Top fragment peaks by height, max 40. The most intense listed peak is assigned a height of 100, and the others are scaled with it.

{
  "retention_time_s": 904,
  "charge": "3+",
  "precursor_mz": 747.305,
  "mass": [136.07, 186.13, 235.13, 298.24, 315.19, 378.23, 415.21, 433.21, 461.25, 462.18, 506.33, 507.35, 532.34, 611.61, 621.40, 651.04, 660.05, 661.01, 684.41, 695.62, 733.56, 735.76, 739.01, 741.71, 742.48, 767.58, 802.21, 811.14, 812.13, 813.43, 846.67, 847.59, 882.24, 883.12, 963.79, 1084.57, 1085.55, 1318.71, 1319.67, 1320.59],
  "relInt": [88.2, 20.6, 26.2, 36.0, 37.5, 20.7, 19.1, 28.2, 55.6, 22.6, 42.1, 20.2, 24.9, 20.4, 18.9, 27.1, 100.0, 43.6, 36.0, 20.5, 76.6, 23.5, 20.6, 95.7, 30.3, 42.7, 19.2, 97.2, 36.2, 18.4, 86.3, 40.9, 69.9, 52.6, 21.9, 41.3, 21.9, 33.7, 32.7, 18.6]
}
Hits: {"QGEYAASGSAPHSDC(cam)TN(deam)GAC(cam)AK": "95%"}
Chemical formula: C88H134N28O37S2
Intensity explained: 67%
Bond coverage: 13 of 21
Protein match: Rhoptry metalloprotease toxolysin TLN1 (TLN1, S8G9G0)
Position in protein: 1308-1329
Fragment annotation:
mz,ion
378.23,y3 +C(cam)AK
506.33,y5 +GA
621.40,y6 +N(deam)
1084.57,y10
611.61,y11^2 +H
1318.71,y12 +P
660.05,y12^2
695.62,y13^2 +A
739.01,y14^2 +S
767.58,y15^2 +G
811.14,y16^2 +S
846.67,y17^2 +A
963.79,y19^2 +YA
186.13,b2 +QG
315.19,b3 +E
651.04,y12-H2O^2
461.25,b4-NH3
532.34,b5-NH3
882.24,y8 or y18^2
741.71,precursor-H2O^3
136.07,Y immonium
462.18,b4-NH3 iso1
1085.55,y10 iso1
1319.67,y12 iso1

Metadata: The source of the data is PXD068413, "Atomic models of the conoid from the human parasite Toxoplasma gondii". Source species: Toxoplasma gondii. The enzyme used for digestion was trypsin. Spectra from Orbitrap Eclipse. Fragment m/z values are accurate only to about 0.5.